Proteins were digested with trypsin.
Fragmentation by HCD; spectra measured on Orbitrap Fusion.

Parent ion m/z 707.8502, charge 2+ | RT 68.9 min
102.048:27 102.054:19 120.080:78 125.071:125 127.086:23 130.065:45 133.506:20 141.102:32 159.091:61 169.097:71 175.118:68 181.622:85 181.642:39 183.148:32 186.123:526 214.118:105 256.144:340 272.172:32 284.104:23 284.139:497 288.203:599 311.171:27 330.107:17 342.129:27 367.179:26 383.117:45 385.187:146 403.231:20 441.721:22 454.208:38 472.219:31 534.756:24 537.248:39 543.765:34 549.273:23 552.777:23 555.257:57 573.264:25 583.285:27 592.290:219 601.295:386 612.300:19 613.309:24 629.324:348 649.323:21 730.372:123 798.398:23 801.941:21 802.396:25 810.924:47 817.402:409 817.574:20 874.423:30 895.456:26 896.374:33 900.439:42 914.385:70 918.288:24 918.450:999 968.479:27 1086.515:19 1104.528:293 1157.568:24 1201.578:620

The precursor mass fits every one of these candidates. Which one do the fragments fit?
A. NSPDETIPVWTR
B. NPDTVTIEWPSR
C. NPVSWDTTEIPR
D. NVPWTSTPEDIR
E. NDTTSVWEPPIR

D, peptide NVPWTSTPEDIR.

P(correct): 99%
Peaks accounted for:
102.054,immonium E
159.091,immonium W
175.118,y1+
186.123,a2+
214.118,b2+
256.144,PW-CO internal
284.139,PW internal
288.203,y2+
311.171,b3+
342.129,PED internal
367.179,PWT-H2O internal
385.187,PWT internal
403.231,y3+
472.219,PWTS internal
543.765,y9-H2O++
573.264,PWTST internal
592.290,y10-H2O++
601.295,y10++
612.300,y5-NH3+
629.324,y5+
730.372,y6+
817.402,y7+
900.439,y8-H2O+
918.450,y8+
1086.515,y9-H2O+
1104.528,y9+
1201.578,y10+